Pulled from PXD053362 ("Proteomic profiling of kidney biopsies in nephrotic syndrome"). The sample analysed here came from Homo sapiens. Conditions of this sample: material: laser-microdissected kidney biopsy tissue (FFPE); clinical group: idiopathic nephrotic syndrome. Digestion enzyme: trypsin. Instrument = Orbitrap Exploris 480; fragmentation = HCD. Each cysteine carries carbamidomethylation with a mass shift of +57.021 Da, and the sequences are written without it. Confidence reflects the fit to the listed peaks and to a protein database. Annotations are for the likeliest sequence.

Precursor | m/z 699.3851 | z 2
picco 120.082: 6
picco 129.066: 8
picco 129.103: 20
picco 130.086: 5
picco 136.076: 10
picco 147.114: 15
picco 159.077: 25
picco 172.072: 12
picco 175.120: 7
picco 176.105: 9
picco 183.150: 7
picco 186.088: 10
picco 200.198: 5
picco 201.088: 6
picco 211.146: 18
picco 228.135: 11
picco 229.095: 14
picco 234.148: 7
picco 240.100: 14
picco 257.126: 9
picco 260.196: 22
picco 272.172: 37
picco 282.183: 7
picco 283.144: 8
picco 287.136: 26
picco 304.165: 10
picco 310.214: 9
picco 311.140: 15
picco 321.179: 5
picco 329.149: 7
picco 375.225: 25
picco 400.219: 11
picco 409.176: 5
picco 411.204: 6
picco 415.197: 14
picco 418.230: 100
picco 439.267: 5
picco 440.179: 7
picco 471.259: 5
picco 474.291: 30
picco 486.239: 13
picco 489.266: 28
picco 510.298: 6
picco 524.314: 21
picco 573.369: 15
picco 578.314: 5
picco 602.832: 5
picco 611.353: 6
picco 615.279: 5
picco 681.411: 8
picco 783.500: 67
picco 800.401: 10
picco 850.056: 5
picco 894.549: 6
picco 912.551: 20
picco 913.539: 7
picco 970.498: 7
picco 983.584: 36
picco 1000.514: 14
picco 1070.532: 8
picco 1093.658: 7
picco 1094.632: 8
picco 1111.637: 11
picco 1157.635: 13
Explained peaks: y1 +K 147.114, y2 +L 260.196, y3 +D 375.225, y4 +V 474.291, y5 +V 573.369, y7 +PL 783.500, y8 +E 912.551, y9 +A 983.584, y10 +Q 1111.637, b2 +TG 159.077, b3 +Q 287.136, b4 +Q 415.197, b5 +A 486.239, b6 +E 615.279, y1-18 129.103, y1-17 130.086, y8-18 894.549, y10-17 1094.632, y11-18(2+) 611.353, int PLV 310.214, int QAE 329.149, int PLVVD 524.314
Candidates:
1) TGQQAEPLVVDLK (prob. 0.99)
Modifications: none | Theoretical neutral mass: 1396.7562 Da | Mass error: -0.4 ppm | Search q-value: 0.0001 | From protein: Disabled homolog 2 (DAB2, P98082) | Neutral mass: 1396.756 Da | Order not fixed by the main ion series: T1-G2, P7-L8